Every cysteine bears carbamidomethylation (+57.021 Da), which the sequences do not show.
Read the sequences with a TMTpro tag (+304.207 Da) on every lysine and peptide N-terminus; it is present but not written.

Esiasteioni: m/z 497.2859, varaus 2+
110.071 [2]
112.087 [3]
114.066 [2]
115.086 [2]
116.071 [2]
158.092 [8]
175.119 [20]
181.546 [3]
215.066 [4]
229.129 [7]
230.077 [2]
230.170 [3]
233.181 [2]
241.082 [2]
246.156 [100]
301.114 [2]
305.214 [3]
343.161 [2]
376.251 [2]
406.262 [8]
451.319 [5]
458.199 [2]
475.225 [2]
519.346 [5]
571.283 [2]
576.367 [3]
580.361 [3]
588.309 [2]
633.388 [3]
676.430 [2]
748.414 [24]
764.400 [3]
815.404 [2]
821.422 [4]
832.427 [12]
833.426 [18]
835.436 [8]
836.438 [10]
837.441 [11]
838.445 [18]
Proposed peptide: TLGGDAR (very high, 98%)
Modifications: only the fixed ones
Formula: C35[13C]7H73N11[15N]2O14
Precursor mass error: -0.3 ppm
Bonds covered: 6 of 6
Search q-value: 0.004
Source protein: Ubiquitin carboxyl-terminal hydrolase 10 (Usp10, P52479)
Species: Mus musculus
Order not fixed by the main ion series: none
Peak identities: 112.087: R-NH3 immonium, 158.092: y1-NH3, 175.119: y1, 229.129: y2-NH3, 230.077: internal-GGD, 246.156: y2, 301.114: internal-GGDA, 305.214: whole tag, 343.161: internal-LGGD, 406.262: b1, 458.199: y5-NH3, 475.225: y5, 519.346: b2, 571.283: y6-NH3, 576.367: b3, 588.309: y6, 633.388: b4, 748.414: b5

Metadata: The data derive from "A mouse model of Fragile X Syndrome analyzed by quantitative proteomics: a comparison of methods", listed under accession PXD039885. Organism: Mus musculus. Sample conditions: material: cerebellum; tmt mix: wild type and Fmr1 knockout. Protease: trypsin. Instrument: Orbitrap Eclipse (fragmentation by HCD).